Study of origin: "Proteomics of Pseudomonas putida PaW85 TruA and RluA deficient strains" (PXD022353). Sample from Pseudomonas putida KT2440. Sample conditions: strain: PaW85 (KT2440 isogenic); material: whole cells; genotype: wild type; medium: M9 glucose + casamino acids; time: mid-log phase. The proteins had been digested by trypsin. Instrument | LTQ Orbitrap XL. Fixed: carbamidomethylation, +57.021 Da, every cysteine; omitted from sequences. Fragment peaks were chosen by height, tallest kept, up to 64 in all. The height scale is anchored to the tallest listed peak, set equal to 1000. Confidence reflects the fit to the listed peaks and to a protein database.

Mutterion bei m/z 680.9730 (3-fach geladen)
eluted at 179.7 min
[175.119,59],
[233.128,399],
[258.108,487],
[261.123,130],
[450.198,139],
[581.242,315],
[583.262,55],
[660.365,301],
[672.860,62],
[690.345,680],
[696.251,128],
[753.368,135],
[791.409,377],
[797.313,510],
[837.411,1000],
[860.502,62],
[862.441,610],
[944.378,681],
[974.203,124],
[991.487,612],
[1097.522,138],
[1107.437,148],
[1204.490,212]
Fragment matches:
233.128 internal-YP-CO
261.123 internal-YP
450.198 y4
581.242 y5
690.345 b6
797.313 y7
837.411 b7
944.378 y8
1097.522 b9
1107.437 y9
1204.490 y10
Sequences that fit:
1) KAYPTEFPYFTDMGMDK (fairly high, 90%)
Mods: none
Mass error: -1.8 ppm
Share of listed intensity explained: 59%
Backbone bonds with an ion: 7 of 16
Protein match: Dipeptide ABC transporter-periplasmic binding protein (dppA-III, Q88PG5)
Location: 131-147
Observed mass: 2039.897 Da
Order not shown by the fragments: K1-E6, T11-D12, G14-K17